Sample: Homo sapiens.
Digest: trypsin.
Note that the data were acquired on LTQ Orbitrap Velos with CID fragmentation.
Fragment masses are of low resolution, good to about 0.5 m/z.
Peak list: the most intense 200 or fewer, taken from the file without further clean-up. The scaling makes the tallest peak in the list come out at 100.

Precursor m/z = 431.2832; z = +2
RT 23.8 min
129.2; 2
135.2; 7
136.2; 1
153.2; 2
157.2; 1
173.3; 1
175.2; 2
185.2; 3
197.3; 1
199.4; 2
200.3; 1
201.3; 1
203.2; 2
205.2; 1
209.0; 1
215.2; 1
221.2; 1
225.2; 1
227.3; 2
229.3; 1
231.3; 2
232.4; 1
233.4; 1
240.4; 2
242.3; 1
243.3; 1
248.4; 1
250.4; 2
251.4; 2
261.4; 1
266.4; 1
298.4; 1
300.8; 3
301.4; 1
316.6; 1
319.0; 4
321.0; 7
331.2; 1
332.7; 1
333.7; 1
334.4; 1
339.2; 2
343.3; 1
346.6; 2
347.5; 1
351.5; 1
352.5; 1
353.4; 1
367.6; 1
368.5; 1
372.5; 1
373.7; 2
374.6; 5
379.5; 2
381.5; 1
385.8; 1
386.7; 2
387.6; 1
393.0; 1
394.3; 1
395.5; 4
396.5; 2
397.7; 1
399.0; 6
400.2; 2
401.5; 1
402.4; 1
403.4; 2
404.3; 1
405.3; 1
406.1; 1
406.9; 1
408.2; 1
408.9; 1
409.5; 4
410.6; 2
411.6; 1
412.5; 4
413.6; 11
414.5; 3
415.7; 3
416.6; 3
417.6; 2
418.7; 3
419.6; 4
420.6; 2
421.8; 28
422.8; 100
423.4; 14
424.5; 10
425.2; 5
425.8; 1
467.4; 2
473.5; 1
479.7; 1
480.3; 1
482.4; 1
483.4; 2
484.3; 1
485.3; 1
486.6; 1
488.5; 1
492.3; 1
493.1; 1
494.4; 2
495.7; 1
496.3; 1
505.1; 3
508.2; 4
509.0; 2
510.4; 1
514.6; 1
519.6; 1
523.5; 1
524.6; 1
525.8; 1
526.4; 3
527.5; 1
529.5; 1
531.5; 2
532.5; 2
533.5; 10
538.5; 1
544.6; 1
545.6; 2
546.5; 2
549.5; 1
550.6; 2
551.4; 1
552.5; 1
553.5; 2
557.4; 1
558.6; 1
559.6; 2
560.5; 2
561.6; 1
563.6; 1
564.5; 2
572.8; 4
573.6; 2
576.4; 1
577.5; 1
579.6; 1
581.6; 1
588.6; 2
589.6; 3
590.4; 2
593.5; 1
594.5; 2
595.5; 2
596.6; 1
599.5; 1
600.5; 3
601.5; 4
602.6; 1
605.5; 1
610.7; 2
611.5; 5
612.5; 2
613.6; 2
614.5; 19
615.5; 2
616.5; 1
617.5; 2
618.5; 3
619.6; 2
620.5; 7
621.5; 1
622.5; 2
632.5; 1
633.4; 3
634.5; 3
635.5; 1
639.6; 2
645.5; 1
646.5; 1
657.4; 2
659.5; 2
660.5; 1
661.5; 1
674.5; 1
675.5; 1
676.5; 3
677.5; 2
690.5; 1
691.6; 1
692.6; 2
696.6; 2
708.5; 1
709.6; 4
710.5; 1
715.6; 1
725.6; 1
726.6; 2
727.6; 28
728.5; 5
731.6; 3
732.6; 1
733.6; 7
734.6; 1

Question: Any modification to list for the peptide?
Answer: The answer is yes: a heavy SILAC label on K1 and a heavy SILAC label on K7.

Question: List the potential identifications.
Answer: K(+6)LFNLSK(+6) 98%

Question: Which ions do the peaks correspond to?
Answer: {"467.4": "y_4", "614.5": "y_5", "727.6": "y_6", "395.5": "b_3", "135.2": "y_1-H2O", "422.8": "prec-H2O++", "615.5": "y_5 isotope", "728.5": "y_6 isotope"}

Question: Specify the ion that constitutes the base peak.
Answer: m/z 422.8 is labelled prec-H2O++, which refers to the whole peptide after loss of water.